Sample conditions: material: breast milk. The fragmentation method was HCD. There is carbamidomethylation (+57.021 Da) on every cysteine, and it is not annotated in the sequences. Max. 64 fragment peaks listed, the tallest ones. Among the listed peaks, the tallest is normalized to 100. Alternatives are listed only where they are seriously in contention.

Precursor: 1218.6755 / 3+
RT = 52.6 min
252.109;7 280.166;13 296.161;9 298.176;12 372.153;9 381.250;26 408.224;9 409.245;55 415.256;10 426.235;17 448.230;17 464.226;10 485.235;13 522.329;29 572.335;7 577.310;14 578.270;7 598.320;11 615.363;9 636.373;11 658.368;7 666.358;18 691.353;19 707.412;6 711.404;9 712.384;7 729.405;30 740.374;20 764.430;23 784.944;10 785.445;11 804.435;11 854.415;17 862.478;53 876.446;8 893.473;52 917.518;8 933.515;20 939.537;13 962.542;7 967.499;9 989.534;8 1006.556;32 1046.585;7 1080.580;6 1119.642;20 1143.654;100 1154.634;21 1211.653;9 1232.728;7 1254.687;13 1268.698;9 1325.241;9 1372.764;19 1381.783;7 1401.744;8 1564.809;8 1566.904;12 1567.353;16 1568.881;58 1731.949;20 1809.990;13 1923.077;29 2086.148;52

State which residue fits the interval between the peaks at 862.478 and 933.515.
Subtraction gives 71.037, which matches the residue mass of alanine (A) (71.037).

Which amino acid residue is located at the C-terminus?
V, that is, valine.

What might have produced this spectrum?
[Gln->pyro-Glu]-QALLLNQELLLNPTHQIYPVTQPLAPVHNPISV
Match confidence: 0.99

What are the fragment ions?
{"int. HN": 252.109, "int. PVT-H2O": 280.166, "b3+": 296.161, "int. PVT": 298.176, "int. NQE": 372.153, "a4+": 381.250, "b4+": 409.245, "y4+": 415.256, "int. LNPT": 426.235, "int. PVHN": 448.230, "int. PTHQ": 464.226, "int. LNQE": 485.235, "b5+": 522.329, "y11++": 572.335, "int. PTHQI": 577.310, "int. PLAPVH": 615.363, "b6+": 636.373, "int. PVHNPI": 658.368, "y6+": 666.358, "int. PTHQIY": 740.374, "b7+": 764.430, "y15++": 784.944, "y15++ isotope": 785.445, "y8+": 862.478, "b8-NH3+": 876.446, "b8+": 893.473, "y9+": 933.515, "b9-NH3+": 989.534, "b9+": 1006.556, "b10+": 1119.642, "y11+": 1143.654, "y21++": 1154.634, "y22++": 1211.653, "b11+": 1232.728, "y12-NH3+": 1254.687, "y13+": 1372.764, "y15+": 1568.881, "y16+": 1731.949, "b16+": 1809.990, "b17+": 1923.077, "b18+": 2086.148}

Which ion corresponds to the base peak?
m/z 1143.654 is due to y11+, that is, the last 11 residues (PLAPVHNPISV), charge 1+.

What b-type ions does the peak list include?
b3, b4, b5, b6, b7, b8, b9, b10, b11, b16, b17 and b18.

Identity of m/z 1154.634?
The peak at m/z 1154.634 is the ion y21++, which here means the last 21 residues (PTHQIYPVTQPLAPVHNPISV), charge 2+.